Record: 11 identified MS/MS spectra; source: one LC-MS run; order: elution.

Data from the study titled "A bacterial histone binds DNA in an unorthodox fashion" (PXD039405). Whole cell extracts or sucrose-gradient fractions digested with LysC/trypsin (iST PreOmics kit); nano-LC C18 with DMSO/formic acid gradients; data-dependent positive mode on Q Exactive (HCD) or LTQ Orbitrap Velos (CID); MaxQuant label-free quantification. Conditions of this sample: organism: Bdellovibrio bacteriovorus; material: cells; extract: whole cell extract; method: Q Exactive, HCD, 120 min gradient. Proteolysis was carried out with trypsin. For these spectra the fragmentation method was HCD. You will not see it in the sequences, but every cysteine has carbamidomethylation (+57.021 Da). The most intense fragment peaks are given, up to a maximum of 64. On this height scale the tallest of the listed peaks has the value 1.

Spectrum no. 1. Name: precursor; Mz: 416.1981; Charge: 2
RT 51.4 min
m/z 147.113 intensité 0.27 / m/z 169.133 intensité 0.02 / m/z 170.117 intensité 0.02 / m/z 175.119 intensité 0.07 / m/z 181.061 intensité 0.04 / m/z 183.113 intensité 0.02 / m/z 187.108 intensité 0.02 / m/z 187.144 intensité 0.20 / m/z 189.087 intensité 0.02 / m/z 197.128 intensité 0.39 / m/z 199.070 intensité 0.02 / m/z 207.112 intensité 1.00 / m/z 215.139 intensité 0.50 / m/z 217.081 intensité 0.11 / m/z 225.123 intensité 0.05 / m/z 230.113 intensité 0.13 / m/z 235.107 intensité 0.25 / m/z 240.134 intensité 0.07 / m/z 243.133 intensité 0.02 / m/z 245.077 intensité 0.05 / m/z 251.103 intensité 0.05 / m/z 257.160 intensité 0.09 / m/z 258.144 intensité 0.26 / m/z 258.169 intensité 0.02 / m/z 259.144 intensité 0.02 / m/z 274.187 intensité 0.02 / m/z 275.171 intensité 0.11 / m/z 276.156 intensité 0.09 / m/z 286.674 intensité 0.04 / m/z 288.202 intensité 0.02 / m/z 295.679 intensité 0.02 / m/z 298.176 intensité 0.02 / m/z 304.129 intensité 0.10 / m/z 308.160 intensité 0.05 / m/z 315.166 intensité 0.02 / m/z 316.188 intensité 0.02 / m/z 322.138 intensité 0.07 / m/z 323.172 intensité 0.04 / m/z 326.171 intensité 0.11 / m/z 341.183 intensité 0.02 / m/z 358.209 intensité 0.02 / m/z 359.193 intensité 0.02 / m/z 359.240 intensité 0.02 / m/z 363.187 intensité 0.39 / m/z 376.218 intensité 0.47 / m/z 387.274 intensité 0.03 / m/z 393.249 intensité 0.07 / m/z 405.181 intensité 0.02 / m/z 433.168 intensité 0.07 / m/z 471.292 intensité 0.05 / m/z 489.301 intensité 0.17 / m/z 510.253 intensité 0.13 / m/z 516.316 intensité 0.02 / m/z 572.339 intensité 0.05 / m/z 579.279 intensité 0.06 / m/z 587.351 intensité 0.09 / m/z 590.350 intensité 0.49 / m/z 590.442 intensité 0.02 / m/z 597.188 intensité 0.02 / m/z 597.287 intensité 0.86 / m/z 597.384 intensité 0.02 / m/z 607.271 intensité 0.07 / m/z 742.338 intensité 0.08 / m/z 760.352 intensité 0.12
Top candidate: AYSFSEK (confidence 99%)
Peak assignments: a2 at 207.112, y5 at 597.287, y3 at 363.187, y1 at 147.113, y2-H2O at 258.144, b2 at 235.107, y4 at 510.253, y6 at 760.352, int(SE) at 217.081, b3-H2O at 304.129, y2 at 276.156, y6-H2O at 742.338, b3 at 322.138, y5-H2O at 579.279, int(YS) at 251.103, int(SE-H2O) at 199.070, int(SE-CO) at 189.087

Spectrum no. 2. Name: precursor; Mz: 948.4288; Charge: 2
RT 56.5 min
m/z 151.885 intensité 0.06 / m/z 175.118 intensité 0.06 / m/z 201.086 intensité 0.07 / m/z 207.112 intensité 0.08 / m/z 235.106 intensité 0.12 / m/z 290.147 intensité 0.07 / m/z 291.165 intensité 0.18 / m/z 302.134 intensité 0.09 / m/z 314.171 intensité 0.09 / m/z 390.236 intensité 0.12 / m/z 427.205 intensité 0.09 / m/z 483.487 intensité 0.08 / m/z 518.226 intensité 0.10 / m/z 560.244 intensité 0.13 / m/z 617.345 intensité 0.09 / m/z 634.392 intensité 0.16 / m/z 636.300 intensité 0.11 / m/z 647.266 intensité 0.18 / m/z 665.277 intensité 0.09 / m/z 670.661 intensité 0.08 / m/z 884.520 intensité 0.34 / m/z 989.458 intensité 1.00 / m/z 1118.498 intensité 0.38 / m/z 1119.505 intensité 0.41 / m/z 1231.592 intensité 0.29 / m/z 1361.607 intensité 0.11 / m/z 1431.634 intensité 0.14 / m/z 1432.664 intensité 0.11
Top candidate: SFTEAEIEPQAHEHDR (confidence 99%)
Peak assignments: y8 at 989.458, y9 iso1 at 1119.505, y9 at 1118.498, y10 at 1231.592, b6-H2O at 647.266, y12 at 1431.634, b2 at 235.106, b5-H2O at 518.226, b6 at 665.277, y3 at 427.205, int(AEI) at 314.171, int(TEA) at 302.134, a2 at 207.112, int(EA) at 201.086, y2 at 290.147, y1 at 175.118

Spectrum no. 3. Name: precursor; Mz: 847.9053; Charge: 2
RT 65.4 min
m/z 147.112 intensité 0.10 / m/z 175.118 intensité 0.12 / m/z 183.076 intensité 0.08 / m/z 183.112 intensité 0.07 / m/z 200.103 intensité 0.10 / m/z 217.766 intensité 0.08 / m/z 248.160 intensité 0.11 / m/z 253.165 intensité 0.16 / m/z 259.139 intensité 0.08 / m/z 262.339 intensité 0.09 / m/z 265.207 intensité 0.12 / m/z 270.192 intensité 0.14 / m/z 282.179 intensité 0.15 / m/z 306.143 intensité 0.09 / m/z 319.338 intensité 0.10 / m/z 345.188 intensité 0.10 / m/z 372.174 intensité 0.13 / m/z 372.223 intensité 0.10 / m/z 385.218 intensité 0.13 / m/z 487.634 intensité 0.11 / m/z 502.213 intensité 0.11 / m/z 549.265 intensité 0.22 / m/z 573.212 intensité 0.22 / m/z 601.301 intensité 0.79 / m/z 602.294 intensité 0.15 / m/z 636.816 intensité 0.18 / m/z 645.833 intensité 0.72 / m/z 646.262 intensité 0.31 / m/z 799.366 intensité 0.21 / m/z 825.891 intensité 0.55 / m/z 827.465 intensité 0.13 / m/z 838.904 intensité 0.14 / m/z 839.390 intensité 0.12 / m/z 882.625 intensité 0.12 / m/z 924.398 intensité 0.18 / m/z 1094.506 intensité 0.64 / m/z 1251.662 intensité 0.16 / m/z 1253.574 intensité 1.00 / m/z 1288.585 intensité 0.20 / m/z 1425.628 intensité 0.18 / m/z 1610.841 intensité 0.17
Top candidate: IRDTDVAAETSEMTR (confidence 90%)
Peak assignments: b5 at 601.301, y10 at 1094.506, b12 at 1288.585, y13 at 1425.628, y8 at 924.398, b2-NH3 at 253.165, p-H2O²⁺ at 838.904, b2 at 270.192, b3 at 385.218, y1 at 175.118, p-NH3²⁺ at 839.390, y2-NH3 at 259.139

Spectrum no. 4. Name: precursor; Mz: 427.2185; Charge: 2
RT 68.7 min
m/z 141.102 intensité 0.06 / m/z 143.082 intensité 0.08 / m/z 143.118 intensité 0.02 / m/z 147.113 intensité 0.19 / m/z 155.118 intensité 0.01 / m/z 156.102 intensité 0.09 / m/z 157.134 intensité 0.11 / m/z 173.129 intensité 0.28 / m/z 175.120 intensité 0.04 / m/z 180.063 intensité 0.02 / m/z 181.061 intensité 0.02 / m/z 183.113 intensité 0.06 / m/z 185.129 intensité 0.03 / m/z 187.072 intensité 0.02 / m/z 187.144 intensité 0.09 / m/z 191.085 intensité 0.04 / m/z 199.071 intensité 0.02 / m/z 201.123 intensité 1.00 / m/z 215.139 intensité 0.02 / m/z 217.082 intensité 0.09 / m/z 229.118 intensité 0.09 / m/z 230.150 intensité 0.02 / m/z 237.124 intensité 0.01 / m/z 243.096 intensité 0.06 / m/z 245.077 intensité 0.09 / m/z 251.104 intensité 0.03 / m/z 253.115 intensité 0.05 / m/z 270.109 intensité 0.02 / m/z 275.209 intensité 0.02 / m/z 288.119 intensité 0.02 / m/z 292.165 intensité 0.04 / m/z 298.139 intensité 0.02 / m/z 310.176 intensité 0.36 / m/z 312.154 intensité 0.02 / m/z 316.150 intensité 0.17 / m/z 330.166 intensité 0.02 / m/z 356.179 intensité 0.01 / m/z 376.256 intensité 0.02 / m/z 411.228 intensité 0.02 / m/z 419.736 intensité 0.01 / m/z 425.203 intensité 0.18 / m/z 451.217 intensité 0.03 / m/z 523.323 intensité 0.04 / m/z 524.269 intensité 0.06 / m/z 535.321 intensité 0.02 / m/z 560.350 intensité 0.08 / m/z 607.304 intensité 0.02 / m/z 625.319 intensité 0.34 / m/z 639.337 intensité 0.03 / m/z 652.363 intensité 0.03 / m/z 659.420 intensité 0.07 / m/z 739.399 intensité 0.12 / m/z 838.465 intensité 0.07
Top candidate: DITVDYK (confidence 98%)
Peak assignments: a2 at 201.123, y2 at 310.176, y5 at 625.319, y1 at 147.113, y3 at 425.203, int(TVD) at 316.150, int(IT-CO) at 187.144, b2 at 229.118, y4 at 524.269, y2-H2O at 292.165, b3-H2O at 312.154, b4-H2O at 411.228, y5-H2O at 607.304, b3 at 330.166, int(TVD-H2O) at 298.139, int(IT) at 215.139

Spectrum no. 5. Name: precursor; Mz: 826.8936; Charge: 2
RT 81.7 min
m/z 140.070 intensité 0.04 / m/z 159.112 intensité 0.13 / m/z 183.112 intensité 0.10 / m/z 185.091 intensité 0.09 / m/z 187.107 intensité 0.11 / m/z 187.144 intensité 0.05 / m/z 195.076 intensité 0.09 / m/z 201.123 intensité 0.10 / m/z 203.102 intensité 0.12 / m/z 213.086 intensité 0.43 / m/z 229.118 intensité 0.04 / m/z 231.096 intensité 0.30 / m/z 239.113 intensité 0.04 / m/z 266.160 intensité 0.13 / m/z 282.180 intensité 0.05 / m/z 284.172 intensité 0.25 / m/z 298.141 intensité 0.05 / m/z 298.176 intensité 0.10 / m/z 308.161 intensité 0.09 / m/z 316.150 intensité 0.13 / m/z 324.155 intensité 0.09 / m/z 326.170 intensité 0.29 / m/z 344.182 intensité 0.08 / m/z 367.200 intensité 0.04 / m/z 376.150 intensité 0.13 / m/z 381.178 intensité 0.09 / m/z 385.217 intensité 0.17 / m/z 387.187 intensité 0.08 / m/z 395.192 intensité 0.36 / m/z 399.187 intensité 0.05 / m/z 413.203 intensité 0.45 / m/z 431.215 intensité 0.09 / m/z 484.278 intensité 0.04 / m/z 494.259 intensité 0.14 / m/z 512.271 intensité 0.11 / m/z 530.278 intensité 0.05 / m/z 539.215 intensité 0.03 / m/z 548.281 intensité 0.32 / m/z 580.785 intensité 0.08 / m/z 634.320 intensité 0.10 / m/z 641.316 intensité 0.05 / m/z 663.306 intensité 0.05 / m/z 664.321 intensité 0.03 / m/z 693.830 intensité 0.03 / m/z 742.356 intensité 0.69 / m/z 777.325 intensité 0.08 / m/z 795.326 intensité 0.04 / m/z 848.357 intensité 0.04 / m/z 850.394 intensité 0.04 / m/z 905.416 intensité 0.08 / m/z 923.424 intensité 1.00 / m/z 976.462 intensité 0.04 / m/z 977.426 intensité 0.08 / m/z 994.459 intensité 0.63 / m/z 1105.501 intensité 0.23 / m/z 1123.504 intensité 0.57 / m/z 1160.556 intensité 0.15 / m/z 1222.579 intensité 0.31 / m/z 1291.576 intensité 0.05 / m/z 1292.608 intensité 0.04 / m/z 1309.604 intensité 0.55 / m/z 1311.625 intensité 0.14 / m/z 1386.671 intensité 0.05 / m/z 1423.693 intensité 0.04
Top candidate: ETISVEAPYDYTHK (confidence 99%)
Peak assignments: y7 at 923.424, y8 at 994.459, y9 at 1123.504, y11 at 1309.604, b4-H2O at 413.203, b2-H2O at 213.086, y4 at 548.281, y10 at 1222.579, b2 at 231.096, b3-H2O at 326.170, y2 at 284.172, b10 at 1105.501, y3 at 385.217, int(SVE) at 316.150, int(PYD) at 376.150, y2-H2O at 266.160, int(SV-CO) at 159.112, a2 at 203.102, b5-H2O at 512.271, int(SV) at 187.107, int(IS-H2O) at 183.112, int(IS) at 201.123, b4 at 431.215, y7-H2O at 905.416, y8-NH3 at 977.426, int(SVEA) at 387.187, b3 at 344.182, b5 at 530.278, y5 at 663.306, b6-H2O at 641.316, y11-H2O at 1291.576, int(EAP) at 298.141, int(TH) at 239.113, int(VE) at 229.118, y8-H2O at 976.462, int(PYDY) at 539.215

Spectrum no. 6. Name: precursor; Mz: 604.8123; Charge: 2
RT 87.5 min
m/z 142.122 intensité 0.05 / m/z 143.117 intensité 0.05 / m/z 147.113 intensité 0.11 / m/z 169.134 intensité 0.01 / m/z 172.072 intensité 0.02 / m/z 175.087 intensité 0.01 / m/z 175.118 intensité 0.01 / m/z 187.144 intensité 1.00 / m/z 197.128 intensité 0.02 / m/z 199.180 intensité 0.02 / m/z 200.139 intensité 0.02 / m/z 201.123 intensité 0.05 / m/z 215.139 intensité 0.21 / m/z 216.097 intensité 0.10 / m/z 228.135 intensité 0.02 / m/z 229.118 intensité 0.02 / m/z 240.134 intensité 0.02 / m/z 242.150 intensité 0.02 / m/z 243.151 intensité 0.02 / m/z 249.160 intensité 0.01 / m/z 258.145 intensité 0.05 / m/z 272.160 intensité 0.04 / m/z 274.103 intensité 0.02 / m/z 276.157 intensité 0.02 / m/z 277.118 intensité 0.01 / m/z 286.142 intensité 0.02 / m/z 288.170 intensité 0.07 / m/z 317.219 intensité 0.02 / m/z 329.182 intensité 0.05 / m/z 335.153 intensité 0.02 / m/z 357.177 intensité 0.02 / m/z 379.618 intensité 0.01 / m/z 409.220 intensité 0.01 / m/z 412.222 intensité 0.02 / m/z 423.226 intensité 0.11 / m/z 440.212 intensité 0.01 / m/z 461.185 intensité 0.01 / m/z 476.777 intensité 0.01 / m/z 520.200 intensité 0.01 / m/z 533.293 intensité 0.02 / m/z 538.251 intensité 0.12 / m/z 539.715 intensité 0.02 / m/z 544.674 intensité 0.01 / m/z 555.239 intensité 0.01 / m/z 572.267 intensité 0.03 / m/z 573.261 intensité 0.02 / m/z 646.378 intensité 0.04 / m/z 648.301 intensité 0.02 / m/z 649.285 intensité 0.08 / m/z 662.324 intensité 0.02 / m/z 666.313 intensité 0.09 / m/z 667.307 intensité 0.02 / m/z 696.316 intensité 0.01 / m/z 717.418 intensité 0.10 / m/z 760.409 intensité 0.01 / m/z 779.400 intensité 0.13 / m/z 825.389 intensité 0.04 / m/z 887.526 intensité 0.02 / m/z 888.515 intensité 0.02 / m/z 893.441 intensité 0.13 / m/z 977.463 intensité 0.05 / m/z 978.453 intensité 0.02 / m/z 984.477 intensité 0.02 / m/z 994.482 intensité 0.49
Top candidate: TITNLQDFEK (confidence 99%)
Peak assignments: a2 at 187.144, y8 at 994.482, b2 at 215.139, y6 at 779.400, y7 at 893.441, y4 at 538.251, y1 at 147.113, y3 at 423.226, int(TN) at 216.097, y5 at 666.313, y5-NH3 at 649.285, y2-H2O at 258.145, y8-NH3 at 977.463, int(ITN) at 329.182, int(LQD) at 357.177, y5-H2O at 648.301, int(NL) at 228.135, int(LQ) at 242.150, b4-H2O at 412.222, int(NL-CO) at 200.139, b2-H2O at 197.128, y2 at 276.157, int(FE) at 277.118

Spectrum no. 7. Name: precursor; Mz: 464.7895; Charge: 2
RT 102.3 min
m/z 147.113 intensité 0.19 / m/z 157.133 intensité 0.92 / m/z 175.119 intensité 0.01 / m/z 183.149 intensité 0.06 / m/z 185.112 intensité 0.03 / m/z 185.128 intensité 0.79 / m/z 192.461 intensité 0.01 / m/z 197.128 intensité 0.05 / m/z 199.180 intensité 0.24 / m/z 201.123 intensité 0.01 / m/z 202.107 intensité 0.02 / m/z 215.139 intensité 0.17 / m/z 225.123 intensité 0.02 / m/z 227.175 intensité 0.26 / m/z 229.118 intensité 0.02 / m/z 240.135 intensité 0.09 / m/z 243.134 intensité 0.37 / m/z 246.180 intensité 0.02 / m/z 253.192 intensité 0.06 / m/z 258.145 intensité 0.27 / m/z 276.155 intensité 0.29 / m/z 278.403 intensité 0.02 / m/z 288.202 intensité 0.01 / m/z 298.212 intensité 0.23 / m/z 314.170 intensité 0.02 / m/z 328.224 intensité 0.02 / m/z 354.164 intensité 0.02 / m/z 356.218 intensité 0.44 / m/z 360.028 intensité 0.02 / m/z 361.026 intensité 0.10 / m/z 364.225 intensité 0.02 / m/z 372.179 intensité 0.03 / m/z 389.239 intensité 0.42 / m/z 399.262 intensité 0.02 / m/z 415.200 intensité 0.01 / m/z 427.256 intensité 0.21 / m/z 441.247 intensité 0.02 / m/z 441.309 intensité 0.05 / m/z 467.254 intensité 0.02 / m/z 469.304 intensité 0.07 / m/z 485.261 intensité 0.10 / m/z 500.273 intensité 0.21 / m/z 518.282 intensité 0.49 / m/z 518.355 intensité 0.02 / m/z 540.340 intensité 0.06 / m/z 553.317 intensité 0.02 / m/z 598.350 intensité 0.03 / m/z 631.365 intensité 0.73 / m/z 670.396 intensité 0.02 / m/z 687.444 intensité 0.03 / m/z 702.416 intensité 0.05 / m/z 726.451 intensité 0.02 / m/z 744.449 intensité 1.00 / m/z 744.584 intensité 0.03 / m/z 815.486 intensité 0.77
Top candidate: LALLEIEK (confidence 99%)
Peak assignments: y6 at 744.449, a2 at 157.133, b2 at 185.128, y7 at 815.486, y5 at 631.365, y4 at 518.282, int(LLE) at 356.218, y3 at 389.239, int(LE) at 243.134, y2 at 276.155, y2-H2O at 258.145, int(LL) at 227.175, int(LL-CO) at 199.180, b3 at 298.212, y4-H2O at 500.273, int(ALLE) at 427.256, y1 at 147.113, int(LE-CO) at 215.139, int(LEIE) at 485.261, int(LLEI) at 469.304, b5 at 540.340, int(EIE) at 372.179, int(LE-H2O) at 225.123, int(EIE-H2O) at 354.164

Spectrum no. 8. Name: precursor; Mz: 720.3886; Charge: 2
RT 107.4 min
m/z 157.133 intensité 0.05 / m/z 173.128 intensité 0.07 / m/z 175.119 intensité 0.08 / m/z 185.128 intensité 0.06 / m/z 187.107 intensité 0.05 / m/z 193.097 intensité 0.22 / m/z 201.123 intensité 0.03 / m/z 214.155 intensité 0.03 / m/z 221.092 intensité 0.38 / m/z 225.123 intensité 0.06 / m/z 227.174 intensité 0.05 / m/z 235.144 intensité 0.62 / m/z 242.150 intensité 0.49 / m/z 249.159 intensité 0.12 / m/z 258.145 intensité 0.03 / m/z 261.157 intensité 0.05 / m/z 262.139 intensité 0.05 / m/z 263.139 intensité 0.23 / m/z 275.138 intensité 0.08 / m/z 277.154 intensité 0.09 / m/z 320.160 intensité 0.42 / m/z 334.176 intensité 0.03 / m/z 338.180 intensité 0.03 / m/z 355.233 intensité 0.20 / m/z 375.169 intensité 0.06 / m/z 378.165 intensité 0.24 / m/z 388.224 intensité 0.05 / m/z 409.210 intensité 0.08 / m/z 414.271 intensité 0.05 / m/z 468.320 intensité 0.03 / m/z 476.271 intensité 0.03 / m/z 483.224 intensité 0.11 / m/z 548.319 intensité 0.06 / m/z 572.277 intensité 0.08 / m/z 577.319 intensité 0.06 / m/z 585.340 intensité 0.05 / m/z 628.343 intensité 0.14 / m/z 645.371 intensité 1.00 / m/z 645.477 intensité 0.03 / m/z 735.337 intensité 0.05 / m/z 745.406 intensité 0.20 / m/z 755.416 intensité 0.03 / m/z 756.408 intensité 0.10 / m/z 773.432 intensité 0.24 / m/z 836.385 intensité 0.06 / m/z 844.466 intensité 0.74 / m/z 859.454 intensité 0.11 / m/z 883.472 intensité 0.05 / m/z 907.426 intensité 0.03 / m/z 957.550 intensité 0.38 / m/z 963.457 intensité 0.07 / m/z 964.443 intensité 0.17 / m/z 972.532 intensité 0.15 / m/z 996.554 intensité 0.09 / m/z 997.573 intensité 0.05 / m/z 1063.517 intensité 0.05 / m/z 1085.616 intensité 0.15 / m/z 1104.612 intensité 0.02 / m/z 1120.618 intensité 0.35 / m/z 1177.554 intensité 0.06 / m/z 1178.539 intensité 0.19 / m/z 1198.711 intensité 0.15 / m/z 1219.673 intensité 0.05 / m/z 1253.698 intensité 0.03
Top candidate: GYVYIAQPPLYR (confidence 99%)
Peak assignments: y5 at 645.371, y7 at 844.466, int(YV-CO) at 235.144, b3 at 320.160, b2 at 221.092, y8 at 957.550, y9 at 1120.618, y6 at 773.432, int(YV) at 263.139, a2 at 193.097, y5-NH3 at 628.343, int(YI-CO) at 249.159, b4 at 483.224, y6-NH3 at 756.408, int(YI) at 277.154, y1 at 175.119, int(IA) at 185.128, y4 at 548.319, int(IA-CO) at 157.133, y10 at 1219.673, y2 at 338.180
Probable co-eluting peptide: LQIIINPATTVEK (2+), giving b2 at 242.150, b3 at 355.233, b4 at 468.320, y4 at 476.271, y5 at 577.319, y7 at 745.406, y8 at 859.454, y9 at 972.532, y10 at 1085.616, y11 at 1198.711

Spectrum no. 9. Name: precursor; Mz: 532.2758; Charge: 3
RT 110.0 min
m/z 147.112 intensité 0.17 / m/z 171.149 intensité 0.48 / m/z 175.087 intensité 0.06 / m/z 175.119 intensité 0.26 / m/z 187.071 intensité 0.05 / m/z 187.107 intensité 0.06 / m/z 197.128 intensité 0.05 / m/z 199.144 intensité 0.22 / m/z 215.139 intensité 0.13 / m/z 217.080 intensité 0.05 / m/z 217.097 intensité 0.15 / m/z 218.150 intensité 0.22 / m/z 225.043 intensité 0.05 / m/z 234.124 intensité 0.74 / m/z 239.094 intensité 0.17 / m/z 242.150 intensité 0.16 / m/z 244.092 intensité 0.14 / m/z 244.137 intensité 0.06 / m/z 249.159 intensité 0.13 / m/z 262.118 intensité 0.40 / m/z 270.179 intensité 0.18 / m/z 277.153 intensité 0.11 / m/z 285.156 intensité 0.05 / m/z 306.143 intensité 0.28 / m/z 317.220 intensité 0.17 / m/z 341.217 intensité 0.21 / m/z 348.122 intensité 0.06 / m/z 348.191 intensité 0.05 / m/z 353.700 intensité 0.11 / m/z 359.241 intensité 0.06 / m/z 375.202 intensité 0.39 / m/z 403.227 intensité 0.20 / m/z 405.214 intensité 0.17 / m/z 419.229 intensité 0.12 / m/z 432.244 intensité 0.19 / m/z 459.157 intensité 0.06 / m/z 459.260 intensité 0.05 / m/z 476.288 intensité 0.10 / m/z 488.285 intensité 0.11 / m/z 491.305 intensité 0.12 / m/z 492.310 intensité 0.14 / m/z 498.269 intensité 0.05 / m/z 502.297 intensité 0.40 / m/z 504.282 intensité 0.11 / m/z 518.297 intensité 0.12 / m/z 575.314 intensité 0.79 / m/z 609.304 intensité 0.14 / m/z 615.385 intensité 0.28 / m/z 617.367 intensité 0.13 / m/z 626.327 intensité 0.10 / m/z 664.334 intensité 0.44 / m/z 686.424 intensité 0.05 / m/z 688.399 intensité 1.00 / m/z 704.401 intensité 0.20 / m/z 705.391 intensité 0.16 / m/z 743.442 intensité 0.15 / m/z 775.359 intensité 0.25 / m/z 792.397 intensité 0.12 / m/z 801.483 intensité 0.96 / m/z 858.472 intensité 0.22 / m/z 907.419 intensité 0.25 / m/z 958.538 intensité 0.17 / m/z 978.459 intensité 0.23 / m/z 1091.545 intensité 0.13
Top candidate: VVAAYLADQMTDVAK (confidence 99%)
Peak assignments: b7 at 688.399, a2 at 171.149, y6 at 664.334, int(AAY) at 306.143, y7-NH3 at 775.359, y8 at 907.419, y9 at 978.459, b2 at 199.144, y2 at 218.150, b4 at 341.217, y4 at 432.244, b3 at 270.179, y3 at 317.220, int(VAAY) at 405.214, y1 at 147.112, int(VAA) at 242.150, y10 at 1091.545, b6 at 617.367, int(AAYL) at 419.229, y7 at 792.397, b5 at 504.282, a5 at 476.288, int(MTD) at 348.122, int(AYL) at 348.191

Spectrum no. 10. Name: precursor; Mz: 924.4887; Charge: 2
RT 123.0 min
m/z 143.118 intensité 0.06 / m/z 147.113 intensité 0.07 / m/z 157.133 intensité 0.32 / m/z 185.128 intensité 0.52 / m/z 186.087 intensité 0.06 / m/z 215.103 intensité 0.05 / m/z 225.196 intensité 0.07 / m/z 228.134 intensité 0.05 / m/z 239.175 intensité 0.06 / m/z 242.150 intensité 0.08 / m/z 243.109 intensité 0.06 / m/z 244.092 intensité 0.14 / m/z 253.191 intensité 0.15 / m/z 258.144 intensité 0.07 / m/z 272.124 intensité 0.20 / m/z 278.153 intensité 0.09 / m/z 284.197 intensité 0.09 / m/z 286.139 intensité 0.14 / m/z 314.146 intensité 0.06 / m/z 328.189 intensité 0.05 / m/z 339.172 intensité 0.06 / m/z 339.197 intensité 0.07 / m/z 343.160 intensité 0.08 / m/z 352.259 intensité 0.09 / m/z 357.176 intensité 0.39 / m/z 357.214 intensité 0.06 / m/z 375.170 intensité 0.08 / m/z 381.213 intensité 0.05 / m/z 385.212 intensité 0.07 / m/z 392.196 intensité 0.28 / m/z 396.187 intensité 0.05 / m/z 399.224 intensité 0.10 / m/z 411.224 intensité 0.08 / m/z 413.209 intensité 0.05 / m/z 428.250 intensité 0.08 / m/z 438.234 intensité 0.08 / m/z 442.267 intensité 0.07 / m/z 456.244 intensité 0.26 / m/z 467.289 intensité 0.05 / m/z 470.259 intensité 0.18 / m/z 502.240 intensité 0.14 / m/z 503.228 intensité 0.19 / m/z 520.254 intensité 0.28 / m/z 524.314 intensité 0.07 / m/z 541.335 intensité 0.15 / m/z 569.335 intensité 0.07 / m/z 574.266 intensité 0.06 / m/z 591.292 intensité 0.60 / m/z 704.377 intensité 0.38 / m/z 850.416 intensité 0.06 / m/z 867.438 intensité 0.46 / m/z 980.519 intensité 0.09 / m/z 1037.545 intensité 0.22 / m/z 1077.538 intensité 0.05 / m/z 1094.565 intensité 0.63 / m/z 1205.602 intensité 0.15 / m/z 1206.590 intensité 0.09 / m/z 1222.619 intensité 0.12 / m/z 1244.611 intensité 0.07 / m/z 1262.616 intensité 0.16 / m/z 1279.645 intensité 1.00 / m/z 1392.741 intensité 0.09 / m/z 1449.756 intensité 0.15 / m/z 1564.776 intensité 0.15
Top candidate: ALVDGIGQGGIYLAQNMK (confidence 99%)
Peak assignments: y12 at 1279.645, y10 at 1094.565, y5 at 591.292, b2 at 185.128, y7 at 867.438, y6 at 704.377, a2 at 157.133, y3 at 392.196, y4 at 520.254, b5 at 456.244, y9 at 1037.545, int(VDG) at 272.124, y4-NH3 at 503.228, y12-NH3 at 1262.616, y14 at 1449.756, y15 at 1564.776, y11-NH3 at 1205.602, a6 at 541.335, int(DGI) at 286.139, y11 at 1222.619, b4 at 399.224, b3 at 284.197, y2 at 278.153, y8 at 980.519, y13 at 1392.741, int(DGIG) at 343.160, a5 at 428.250, b5-H2O at 438.234, y3-NH3 at 375.170, y1 at 147.113, b6 at 569.335, y5-NH3 at 574.266, int(QN) at 243.109, y7-NH3 at 850.416, int(AQN) at 314.146, int(GQ) at 186.087, int(VD) at 215.103, int(LVD) at 328.189, y10-NH3 at 1077.538, int(GIG) at 228.134, b4-H2O at 381.213

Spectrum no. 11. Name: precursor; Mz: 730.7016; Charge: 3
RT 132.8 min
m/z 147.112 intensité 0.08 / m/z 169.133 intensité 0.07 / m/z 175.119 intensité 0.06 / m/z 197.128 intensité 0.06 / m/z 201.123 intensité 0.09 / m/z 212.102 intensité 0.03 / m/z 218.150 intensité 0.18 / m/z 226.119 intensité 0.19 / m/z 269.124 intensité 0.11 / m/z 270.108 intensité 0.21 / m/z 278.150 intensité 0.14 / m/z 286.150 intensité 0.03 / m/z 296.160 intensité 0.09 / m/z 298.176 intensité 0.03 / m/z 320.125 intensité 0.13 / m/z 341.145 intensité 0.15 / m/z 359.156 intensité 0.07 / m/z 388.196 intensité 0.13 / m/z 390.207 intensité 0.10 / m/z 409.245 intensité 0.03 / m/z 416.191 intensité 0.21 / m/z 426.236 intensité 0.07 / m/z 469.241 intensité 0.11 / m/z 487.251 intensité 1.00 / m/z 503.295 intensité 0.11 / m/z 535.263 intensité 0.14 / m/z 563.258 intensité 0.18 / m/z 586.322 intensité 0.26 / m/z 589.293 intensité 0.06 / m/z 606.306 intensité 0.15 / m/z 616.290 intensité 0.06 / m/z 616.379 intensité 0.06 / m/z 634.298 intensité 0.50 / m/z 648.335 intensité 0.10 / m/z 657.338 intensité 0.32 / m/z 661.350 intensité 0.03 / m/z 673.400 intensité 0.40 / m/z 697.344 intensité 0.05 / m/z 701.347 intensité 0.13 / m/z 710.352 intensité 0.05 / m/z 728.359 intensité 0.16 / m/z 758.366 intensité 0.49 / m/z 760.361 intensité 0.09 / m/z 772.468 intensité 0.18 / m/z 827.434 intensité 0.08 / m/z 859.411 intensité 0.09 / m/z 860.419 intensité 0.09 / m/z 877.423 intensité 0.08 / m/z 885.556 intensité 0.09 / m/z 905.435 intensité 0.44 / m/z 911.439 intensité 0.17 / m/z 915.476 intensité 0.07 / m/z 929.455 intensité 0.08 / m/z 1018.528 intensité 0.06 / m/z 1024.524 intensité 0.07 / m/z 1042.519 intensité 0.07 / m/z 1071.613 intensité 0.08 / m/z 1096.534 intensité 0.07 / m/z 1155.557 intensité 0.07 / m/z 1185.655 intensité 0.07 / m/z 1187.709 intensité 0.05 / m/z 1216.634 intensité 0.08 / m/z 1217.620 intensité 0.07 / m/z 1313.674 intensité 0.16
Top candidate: GSVPGGGFFAPPTIFGDVPGDAK (confidence 90%)
Peak assignments: y5 at 487.251, y8 at 758.366, y9 at 905.435, y13²⁺ at 657.338, y6 at 586.322, int(PGGGF) at 416.191, int(PGD) at 270.108, b3-H2O at 226.119, y2 at 218.150, int(PGGGFF) at 563.258, y13 at 1313.674, int(PGDA) at 341.145, int(PPT-H2O) at 278.150, y7 at 701.347, int(FGD) at 320.125, y5-H2O at 469.241, int(PGGG) at 269.124, y13-H2O²⁺ at 648.335, b10-H2O iso1 at 860.419, b10-H2O at 859.411, int(PPT) at 296.160, y2-NH3 at 201.123, y1 at 147.112, y12 at 1216.634, b10 at 877.423, int(VP-CO) at 169.133, int(VP) at 197.128, y10 at 1018.528, int(PGG) at 212.102, int(PPTI) at 409.245
Probable co-eluting peptide: YSISGVPVTVNGELVGILTNR (3+), giving y1 at 175.119, y3 at 390.207, y4 at 503.295, y5 at 616.379, y6 at 673.400, y7 at 772.468, y8 at 885.556, y10 at 1071.613, y11 at 1185.655